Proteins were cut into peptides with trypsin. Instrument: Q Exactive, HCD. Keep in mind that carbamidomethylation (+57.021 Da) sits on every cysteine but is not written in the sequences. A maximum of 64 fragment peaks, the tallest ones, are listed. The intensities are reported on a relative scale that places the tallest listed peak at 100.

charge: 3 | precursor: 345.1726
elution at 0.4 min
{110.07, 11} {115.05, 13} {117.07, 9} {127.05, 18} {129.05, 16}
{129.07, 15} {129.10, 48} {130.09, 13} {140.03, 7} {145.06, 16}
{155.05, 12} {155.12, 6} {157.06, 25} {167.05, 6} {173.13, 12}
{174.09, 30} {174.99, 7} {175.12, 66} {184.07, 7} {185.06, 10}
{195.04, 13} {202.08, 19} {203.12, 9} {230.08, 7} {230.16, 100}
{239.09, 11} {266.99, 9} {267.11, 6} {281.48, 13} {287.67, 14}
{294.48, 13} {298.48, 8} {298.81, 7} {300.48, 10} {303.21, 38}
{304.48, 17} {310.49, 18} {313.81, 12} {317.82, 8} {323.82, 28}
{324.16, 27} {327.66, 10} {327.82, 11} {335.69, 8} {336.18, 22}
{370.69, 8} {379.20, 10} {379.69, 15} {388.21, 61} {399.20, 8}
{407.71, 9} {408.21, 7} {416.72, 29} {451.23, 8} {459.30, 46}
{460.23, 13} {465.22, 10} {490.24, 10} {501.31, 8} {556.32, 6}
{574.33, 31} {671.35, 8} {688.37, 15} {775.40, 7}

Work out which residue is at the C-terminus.
Arginine, R.

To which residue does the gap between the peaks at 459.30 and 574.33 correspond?
They sit 115.03 apart, and that matches aspartate (D) (residue mass 115.03).

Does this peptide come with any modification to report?
Nope.

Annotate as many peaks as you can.
175.12 -> y1+, 303.21 -> y2+, 459.30 -> y4+, 230.16 -> y4++, 574.33 -> y5+, 287.67 -> y5++, 688.37 -> y6+, 775.40 -> y7+, 388.21 -> y7++, 416.72 -> y8++, 460.23 -> y9++, 202.08 -> b2+, 556.32 -> y5-H2O+, 671.35 -> y6-NH3+, 335.69 -> y6-H2O++, 336.18 -> y6-NH3++, 379.20 -> y7-H2O++, 379.69 -> y7-NH3++, 407.71 -> y8-H2O++, 408.21 -> y8-NH3++, 451.23 -> y9-H2O++, 184.07 -> b2-H2O+, 185.06 -> b2-NH3+, 174.09 -> a2+, 117.07 -> int(SG-CO), 127.05 -> int(SG-H2O), 145.06 -> int(SG), 230.08 -> int(ND)

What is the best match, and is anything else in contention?
- NSGSNDGVKR (99%)

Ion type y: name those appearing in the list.
y1, y2, y4, y5, y6, y7, y8 and y9.

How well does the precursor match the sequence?
The mass error is +1.1 ppm, as the calculated m/z is 345.1722.